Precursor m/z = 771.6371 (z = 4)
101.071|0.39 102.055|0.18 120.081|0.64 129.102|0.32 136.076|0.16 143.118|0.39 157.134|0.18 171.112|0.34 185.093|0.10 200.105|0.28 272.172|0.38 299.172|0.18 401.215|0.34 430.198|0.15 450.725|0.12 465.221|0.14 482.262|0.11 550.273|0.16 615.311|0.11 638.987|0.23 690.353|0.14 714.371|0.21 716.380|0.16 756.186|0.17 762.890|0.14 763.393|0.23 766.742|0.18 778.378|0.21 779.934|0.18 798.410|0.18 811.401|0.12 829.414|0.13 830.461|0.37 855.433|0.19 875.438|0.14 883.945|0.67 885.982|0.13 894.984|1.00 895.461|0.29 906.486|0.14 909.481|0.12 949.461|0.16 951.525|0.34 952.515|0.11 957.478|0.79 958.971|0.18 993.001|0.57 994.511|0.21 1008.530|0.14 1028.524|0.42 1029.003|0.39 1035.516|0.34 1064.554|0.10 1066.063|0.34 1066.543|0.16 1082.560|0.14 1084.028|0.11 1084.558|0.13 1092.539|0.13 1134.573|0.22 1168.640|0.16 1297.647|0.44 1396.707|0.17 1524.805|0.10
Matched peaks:
y(16)^2: 957.48
y(15)^2: 883.95
imm F: 120.08
y(17)^2: 993.00
y(10): 1297.65
y(18)^2: 1028.52
imm Q: 101.07
a(2): 143.12
y(2): 272.17
y(8): 1035.52
b(2): 171.11
y(3): 401.22
AQ internal: 200.11
y(12)^2 M+1: 763.39
y(9): 1134.57
y(6): 778.38
y(14)^2: 855.43
b(3): 299.17
y(13)^2: 798.41
imm E: 102.06
y(11): 1396.71
imm Y: 136.08
AQTE internal: 430.20
y(11)-17^2: 690.35
y(12)^2: 762.89
y(15)-17^2: 875.44
b(8): 829.41
y(19)^2: 1092.54
b(8)-18: 811.40
y(19)-17^2: 1084.03
y(5): 615.31
Ranking:
1. AVQTAQTEAQAAFGNAQVYVEKYVDEPR (99%)
Modifications: none | Calculated mass: 3082.4996 Da | Precursor mass error: +6.4 ppm | Share of listed intensity explained: 56% | Bond coverage: 19 of 27 | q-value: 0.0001

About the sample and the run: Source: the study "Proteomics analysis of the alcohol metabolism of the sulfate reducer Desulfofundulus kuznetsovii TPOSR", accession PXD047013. Derived from Desulfofundulus sp. TPOSR. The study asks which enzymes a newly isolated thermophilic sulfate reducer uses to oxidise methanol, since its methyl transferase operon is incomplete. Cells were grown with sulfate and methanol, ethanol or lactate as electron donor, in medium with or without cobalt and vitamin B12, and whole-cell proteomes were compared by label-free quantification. Conditions of this sample: strain: TPOSR (DSM 110707); genome: GCF_011393055.1; material: cells; treatment: lactate (20 mM) as electron donor; time: mid-exponential phase. Peptides were generated by digestion with trypsin. Data were collected with HCD fragmentation on Orbitrap Exploris 480.